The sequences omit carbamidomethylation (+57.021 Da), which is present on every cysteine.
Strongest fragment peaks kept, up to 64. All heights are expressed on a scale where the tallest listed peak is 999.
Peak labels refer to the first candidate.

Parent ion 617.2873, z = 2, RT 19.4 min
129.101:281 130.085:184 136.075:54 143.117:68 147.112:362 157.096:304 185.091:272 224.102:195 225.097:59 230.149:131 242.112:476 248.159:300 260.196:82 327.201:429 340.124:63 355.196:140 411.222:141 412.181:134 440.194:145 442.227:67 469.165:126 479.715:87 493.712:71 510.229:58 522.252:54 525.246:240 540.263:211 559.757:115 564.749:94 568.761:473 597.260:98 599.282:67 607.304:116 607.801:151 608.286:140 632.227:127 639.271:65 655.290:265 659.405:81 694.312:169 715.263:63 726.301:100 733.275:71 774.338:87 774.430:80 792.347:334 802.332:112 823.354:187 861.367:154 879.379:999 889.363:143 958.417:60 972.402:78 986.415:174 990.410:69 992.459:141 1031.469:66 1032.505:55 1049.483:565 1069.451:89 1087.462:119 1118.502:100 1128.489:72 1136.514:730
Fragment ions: 147.112 = y1 +K | 248.159 = y2 +T | 411.222 = y3 +Y | 540.263 = y4 +E | 655.290 = y5 +D | 792.347 = y6 +H | 879.379 = y7 +S | 440.194 = y7^2 | 992.459 = y8 +I | 1049.483 = y9 +G | 525.246 = y9^2 | 1136.514 = y10 +S | 568.761 = y10^2 | 185.091 = b2 +PS | 242.112 = b3 +G | 355.196 = b4 +I | 442.227 = b5 +S | 694.312 = b7 +HD | 823.354 = b8 +E | 412.181 = b8^2 | 986.415 = b9 +Y | 493.712 = b9^2 | 1087.462 = b10 +T | 129.101 = y1-18 | 130.085 = y1-17 | 230.149 = y2-18 | 522.252 = y4-18 | 774.338 = y6-18 | 861.367 = y7-18 | 1031.469 = y9-18 | 1118.502 = y10-18 | 559.757 = y10-18^2 | 224.102 = b3-18 | 1069.451 = b10-18 | 157.096 = a2 | 327.201 = a4 | 958.417 = a9 | 608.286 = precursor-18^2 | 225.097 = int. SH | 340.124 = int. SHD | 469.165 = int. SHDE | 136.075 = imm. Y
Proposed sequence: PSGISHDEYTK
Assignment confidence: 99%
Molecular formula: C53H80N14O20
Bond coverage: 10 of 10
Species: Flavobacterium johnsoniae
Measured neutral mass: 1232.560 Da

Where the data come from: The sample originates from Flavobacterium johnsoniae UW101. Experimental condition: strain: UW101; material: soluble fraction; extract: SDS-PAGE gel bands, trypsin digest. Digestion protease: trypsin. Measured on Orbitrap Fusion Lumos.